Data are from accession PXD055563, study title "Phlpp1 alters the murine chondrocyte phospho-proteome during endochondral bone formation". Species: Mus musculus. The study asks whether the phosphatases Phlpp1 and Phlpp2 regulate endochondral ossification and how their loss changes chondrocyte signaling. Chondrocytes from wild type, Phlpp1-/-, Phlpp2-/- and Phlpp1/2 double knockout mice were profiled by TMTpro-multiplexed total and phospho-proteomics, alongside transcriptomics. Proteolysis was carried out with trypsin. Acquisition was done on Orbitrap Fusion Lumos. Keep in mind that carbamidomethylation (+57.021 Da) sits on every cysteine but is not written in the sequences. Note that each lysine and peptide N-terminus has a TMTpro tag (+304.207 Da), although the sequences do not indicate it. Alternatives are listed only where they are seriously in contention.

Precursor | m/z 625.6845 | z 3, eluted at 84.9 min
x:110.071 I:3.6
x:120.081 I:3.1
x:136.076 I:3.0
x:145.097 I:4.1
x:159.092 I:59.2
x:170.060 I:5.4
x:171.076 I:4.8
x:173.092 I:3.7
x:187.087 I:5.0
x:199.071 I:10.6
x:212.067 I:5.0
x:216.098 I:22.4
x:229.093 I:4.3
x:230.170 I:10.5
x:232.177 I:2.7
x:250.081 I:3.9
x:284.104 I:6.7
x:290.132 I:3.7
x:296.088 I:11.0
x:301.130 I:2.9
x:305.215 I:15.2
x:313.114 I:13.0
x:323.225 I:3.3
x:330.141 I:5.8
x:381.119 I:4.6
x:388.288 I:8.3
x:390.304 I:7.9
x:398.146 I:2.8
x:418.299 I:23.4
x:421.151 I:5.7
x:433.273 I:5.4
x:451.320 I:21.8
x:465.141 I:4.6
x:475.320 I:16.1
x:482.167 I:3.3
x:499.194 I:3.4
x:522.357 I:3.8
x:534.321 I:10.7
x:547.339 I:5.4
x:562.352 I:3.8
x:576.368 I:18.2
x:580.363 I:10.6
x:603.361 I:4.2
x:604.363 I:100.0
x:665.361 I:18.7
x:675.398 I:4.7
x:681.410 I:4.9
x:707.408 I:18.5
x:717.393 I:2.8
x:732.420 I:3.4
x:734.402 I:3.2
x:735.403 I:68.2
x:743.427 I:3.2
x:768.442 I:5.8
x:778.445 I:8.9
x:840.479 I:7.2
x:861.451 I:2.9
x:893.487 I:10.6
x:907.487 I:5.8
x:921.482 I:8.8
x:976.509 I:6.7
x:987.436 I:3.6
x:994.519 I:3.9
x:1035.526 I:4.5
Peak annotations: [(451.320, "y1"), (580.363, "y2"), (681.410, "y3"), (768.442, "y4"), (433.273, "b1"), (534.321, "b2"), (665.361, "b3"), (778.445, "b4"), (907.487, "b5"), (994.519, "b6"), (562.352, "y2-H2O"), (976.509, "b6-H2O"), (305.215, "cleaved tag")]
Best candidate: QTMLESLSTEK
Estimated confidence: near certain, 99%
Modified residues: only the fixed ones
Explained intensity: 18%
Backbone bonds with an ion: 10 of 10
Neutral mass: 1874.032 Da
Residues the ladder does not order: none